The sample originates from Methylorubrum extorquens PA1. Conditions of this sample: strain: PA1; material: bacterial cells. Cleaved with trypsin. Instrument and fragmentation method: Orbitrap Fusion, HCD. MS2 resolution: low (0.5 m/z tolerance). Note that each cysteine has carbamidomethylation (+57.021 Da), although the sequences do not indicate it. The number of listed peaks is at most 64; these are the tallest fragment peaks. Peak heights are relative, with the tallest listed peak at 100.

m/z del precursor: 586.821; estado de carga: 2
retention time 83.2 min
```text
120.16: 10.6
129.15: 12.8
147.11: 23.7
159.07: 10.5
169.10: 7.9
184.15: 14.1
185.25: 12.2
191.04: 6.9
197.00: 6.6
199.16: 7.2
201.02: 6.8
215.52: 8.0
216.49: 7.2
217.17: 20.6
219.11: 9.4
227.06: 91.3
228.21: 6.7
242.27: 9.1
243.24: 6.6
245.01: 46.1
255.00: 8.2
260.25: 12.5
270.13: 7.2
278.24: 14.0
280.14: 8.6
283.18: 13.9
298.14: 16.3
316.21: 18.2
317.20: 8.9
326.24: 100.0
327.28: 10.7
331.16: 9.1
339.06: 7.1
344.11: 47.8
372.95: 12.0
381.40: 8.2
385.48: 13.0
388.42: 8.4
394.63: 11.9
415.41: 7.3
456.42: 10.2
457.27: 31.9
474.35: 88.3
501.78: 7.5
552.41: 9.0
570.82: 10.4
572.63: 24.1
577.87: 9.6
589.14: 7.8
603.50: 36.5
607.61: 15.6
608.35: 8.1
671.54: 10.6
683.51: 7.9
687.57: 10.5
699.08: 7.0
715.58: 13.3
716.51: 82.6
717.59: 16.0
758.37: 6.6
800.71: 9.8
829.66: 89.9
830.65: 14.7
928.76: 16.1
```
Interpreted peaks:
* 147.11 = y1
* 278.24 = y2
* 474.35 = y4
* 603.50 = y5
* 716.51 = y6
* 829.66 = y7
* 415.41 = y7++
* 928.76 = y8
* 245.01 = b3
* 344.11 = b4
* 457.27 = b5
* 129.15 = y1-H2O
* 260.25 = y2-H2O
* 227.06 = b3-H2O
* 326.24 = b4-H2O
* 552.41 = b6-H2O
* 217.17 = a3
* 316.21 = a4
* 577.87 = prec-H2O++
* 717.59 = y6 isotope
* 830.65 = y7 isotope
Best match: [+43.0058]-GGSVLLEPVMK
Chance of being right: 80%
Not ruled out: something else - 20%
Measured neutral mass: 1171.627 Da